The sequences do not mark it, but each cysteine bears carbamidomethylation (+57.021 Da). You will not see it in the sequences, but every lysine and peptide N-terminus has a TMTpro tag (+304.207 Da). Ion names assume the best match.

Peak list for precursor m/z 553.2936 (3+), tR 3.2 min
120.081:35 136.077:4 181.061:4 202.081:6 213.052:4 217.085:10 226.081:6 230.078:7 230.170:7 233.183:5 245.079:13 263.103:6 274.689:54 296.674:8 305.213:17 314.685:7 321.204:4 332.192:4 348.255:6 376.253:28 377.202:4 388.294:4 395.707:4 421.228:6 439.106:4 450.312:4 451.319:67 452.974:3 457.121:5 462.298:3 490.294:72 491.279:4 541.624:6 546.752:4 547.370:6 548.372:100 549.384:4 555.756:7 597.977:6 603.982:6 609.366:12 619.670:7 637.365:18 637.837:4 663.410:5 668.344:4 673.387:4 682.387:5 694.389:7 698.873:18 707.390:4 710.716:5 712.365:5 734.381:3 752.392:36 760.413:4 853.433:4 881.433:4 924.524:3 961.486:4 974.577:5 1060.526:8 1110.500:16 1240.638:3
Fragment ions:
451.319	y1
548.372	y2
274.689	y2 2+
663.410	y3
376.253	b1
490.294	b2
637.365	b3
752.392	b4
881.433	b5
1110.500	b7
760.413	y4-NH3
734.381	b4-H2O
348.255	a1
462.298	a2
609.366	a3
853.433	a5
202.081	ND-CO internal
230.078	ND internal
245.079	DE internal
263.103	FD internal
120.081	immonium F
305.213	whole tag
Peptide call: ANFDENDPK [99%]
Molecular formula: C60[13C]14H114N14[15N]4O24 | Theoretical neutral mass: 1656.8604 Da | Mass error: -0.9 ppm | Intensity explained: 70% | Bonds covered: 8 of 8 | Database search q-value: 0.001 | Source protein: Rab GDP dissociation inhibitor alpha (GDI1, P31150) | Protein positions: 148-156 | Organism: Homo sapiens | Precursor neutral mass: 1656.859 Da | Termini: one end was not made by the enzyme | Stretches of unproven order: none

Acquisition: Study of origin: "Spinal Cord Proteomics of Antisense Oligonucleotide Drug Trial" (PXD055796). The sample material stems from Homo sapiens. Peptides were generated by digestion with trypsin. Acquisition: HCD on Orbitrap Astral.